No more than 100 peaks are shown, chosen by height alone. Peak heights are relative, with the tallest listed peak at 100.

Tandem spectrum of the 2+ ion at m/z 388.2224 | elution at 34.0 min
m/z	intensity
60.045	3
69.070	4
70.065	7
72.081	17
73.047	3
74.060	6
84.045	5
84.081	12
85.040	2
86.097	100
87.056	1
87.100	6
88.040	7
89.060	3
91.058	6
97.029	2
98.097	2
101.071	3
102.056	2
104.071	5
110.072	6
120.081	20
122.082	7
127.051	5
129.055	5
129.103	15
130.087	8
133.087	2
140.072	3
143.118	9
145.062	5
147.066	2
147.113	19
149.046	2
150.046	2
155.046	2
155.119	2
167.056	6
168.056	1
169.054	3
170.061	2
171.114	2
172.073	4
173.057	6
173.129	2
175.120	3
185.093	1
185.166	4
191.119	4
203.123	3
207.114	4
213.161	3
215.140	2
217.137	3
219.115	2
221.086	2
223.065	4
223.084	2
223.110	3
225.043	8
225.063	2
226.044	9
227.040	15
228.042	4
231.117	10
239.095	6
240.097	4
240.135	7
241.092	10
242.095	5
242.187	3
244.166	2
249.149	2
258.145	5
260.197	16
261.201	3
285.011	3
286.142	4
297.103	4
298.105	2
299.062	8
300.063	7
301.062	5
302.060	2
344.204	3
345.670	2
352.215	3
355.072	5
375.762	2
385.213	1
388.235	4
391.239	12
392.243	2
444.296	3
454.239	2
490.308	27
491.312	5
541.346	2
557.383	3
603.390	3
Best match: DGIVMLK (high)
Modifications: none
Calculated mass: 774.4310 Da
Cleavages seen: 5 of 6
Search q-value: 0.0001
Measured neutral mass: 774.430 Da
Order not fixed by the main ion series: D1-G2
Fragment assignments:
y1: 147.113
y2: 260.197
y3: 391.239
y4: 490.308
y5: 603.390
b2: 173.057
b3: 286.142
b4: 385.213
y1-H2O: 129.103
y1-NH3: 130.087
y2-H2O: 242.187
b2-H2O: 155.046
a1: 88.040
a2: 145.062
a3: 258.145
int GI-CO: 143.118
int GI: 171.114
int IV-CO: 185.166
int VM-CO: 203.123
int IV: 213.161
int VM: 231.117
int IVM: 344.204
immonium V: 72.081
immonium K-NH3: 84.081
immonium L/I: 86.097
immonium L/I M+1: 87.100
y2 M+1: 261.201
y3 M+1: 392.243
y4 M+1: 491.312

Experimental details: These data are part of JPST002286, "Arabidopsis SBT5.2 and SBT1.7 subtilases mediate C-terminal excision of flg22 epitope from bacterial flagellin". The sample: organism: Arabidopsis thaliana; strain: Columbia; material: submerged culture medium; genotype: wild type; medium: B5 liquid medium with 1% sucrose; extract: Lys-C/trypsin digest. Proteins were proteolysed with trypsin. Acquisition: HCD on Q Exactive.